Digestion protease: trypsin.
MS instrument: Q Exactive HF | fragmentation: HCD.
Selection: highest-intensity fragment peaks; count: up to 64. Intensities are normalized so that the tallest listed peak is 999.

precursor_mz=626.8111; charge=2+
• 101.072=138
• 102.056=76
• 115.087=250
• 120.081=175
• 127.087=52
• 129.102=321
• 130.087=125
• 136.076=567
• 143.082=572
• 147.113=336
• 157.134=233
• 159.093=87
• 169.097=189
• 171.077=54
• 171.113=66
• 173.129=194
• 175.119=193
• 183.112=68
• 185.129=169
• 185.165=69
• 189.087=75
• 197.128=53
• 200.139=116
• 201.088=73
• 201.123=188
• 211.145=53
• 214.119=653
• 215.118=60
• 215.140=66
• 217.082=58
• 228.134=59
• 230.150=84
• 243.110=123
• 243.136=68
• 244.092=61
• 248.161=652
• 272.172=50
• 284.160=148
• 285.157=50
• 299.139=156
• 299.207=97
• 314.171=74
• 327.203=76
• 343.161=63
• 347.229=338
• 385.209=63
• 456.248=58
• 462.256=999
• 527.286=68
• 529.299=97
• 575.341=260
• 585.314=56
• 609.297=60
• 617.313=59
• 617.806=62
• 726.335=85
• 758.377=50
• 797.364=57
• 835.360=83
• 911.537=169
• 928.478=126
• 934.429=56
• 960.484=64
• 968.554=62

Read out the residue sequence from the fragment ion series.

The 2+ precursor ion, m/z 626.8111, has neutral mass 1251.608 Da.

y ladder from the C-terminus, baseline water + proton = 19.018:
y1 147.113: +128.095 = K
y2 248.161: +101.048 = T
y3 347.229: +99.068 = V
y4 462.256: +115.027 = D
y5 575.341: +113.085 = L/I
y6 726.335: +150.994 = C(+47.98)
y7 797.364: +71.029 = A
The last y ion falls 455.25 short of MH+, which corresponds to a stretch of undetermined residues

b ladder (N-terminus first), start = proton (1.007):
b2 143.082: +142.075 = a mass that would fit A + A
b3 214.119: +71.037 = A
b4 327.203: +113.084 = L/I
b5 456.248: +129.045 = E
b6 527.286: +71.038 = A

That gives <142.075>ALEAC(triox)LDVTK; these steps do not settle the rest. L = Leu or Ile.

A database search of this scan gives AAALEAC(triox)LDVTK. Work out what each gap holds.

AA weighs 142.074, for the gap of 142.075.
Calculated mass 1251.602 Da; observed 1251.608 Da.

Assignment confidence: 90%
Annotation:
y(1)	147.113
y(2)	248.161
y(3)	347.229
y(4)	462.256
y(5)	575.341
y(6)	726.335
y(7)	797.364
b(2)	143.082
b(3)	214.119
b(4)	327.203
b(5)	456.248
b(6)	527.286
y(1)-H2O	129.102
y(1)-NH3	130.087
y(2)-H2O	230.150
a(2)	115.087
a(4)	299.207
precursor-H2O(2+)	617.806
internal AL-CO	157.134
internal VT-CO	173.129
internal VT-H2O	183.112
internal AL	185.129
internal EA	201.088
internal VT	201.123
internal LE-CO	215.140
internal LE	243.136
internal ALE	314.171
internal AALE	385.209
imm E	102.056